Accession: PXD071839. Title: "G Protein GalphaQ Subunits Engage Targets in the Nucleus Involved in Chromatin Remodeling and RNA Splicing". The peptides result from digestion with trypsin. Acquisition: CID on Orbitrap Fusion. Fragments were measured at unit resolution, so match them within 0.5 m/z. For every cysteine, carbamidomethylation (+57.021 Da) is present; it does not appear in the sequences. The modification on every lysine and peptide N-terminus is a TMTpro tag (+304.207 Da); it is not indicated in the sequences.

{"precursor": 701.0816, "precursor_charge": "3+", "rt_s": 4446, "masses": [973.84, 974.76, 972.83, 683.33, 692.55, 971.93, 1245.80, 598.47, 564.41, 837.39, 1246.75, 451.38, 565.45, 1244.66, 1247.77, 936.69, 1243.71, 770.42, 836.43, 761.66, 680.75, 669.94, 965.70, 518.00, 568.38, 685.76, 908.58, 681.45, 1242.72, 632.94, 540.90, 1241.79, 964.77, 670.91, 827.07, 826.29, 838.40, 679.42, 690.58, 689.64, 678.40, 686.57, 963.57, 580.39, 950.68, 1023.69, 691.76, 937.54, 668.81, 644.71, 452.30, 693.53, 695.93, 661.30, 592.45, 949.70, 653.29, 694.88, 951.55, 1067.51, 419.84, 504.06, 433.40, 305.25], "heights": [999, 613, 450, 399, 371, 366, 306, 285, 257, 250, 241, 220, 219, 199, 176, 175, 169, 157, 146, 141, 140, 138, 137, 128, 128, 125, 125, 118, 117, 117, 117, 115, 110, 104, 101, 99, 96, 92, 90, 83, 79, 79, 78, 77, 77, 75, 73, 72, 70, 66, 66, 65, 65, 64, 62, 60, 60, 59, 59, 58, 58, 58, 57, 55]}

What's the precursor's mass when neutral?
Taking the proton mass 1.00728 off the m/z and then multiplying by 3 gives 2100.223 Da.

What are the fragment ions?
451.38 [y1]; 580.39 [y2]; 837.39 [y4]; 1067.51 [y6]; 683.33 [y9^2+]; 518.00 [b4^2+]; 568.38 [b5^2+]; 761.66 [b8^2+]; 826.29 [b9^2+]; 433.40 [y1-H2O]; 452.30 [y1 iso1]; 838.40 [y4 iso1]

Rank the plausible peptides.
KTPVTEQEEK (confidence 99%)

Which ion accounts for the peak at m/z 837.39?
The ion at m/z 837.39 is y4, corresponding to the last 4 residues (QEEK), charge 1+.

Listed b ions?
b4, b5, b8 and b9.

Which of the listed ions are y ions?
y1, y2, y4, y6 and y9.